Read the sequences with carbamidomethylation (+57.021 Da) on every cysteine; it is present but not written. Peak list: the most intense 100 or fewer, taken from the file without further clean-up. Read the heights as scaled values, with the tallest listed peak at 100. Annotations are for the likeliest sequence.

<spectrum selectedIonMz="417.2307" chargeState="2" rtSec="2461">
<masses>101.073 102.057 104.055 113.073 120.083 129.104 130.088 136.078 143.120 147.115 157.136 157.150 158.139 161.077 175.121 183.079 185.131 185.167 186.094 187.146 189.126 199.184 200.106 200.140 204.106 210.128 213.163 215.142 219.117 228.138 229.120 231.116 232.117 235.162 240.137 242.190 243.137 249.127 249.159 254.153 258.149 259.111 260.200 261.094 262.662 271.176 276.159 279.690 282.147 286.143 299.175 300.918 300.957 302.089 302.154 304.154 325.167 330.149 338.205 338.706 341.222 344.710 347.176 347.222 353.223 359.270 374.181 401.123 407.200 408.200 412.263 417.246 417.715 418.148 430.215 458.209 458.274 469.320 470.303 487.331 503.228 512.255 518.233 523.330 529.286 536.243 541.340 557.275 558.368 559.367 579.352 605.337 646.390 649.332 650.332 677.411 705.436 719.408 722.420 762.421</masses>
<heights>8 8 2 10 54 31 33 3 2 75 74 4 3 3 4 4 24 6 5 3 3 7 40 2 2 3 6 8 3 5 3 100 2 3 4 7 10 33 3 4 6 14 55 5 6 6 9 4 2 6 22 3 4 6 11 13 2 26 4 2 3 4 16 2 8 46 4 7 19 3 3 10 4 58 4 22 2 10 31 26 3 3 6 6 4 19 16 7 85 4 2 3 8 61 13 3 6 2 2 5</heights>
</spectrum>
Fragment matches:
y1 +K: 147.115
y2 +E: 276.159
y3 +M: 407.200
y4 +E: 536.243
y5 +L: 649.332
y5 2+: 325.167
y6 +L: 762.421
b2 +AL: 185.131
y1-H2O: 129.104
y1-NH3: 130.088
y2-H2O: 258.149
y4-H2O: 518.233
a2: 157.136
LEM internal: 374.181
LEME internal: 503.228
imm E: 102.057
imm M: 104.055
a2 iso1: 158.139
y3 iso1: 408.200
y5 iso1: 650.332
Hits:
#1 ALLEMEK - 99%
PTMs: none; Chemical formula: C36H64N8O12S; Theoretical neutral mass: 832.4364 Da; Precursor mass error: +12.5 ppm; Explained intensity: 30%; Backbone bonds with an ion: 6 of 6; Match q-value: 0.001; Protein: Phenylalanine--tRNA ligase alpha subunit (pheS, A0AAW9K7Y8); Residues: 79-85; Protein's organism: Carnobacterium maltaromaticum; Order not fixed by the main ion series: none

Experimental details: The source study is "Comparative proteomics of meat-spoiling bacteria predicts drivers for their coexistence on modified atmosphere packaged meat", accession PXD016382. Sample details: material: bacterial cells; medium: meat simulation medium; time: exponential growth phase. Digest: trypsin. These are HCD spectra acquired on Q Exactive HF-X.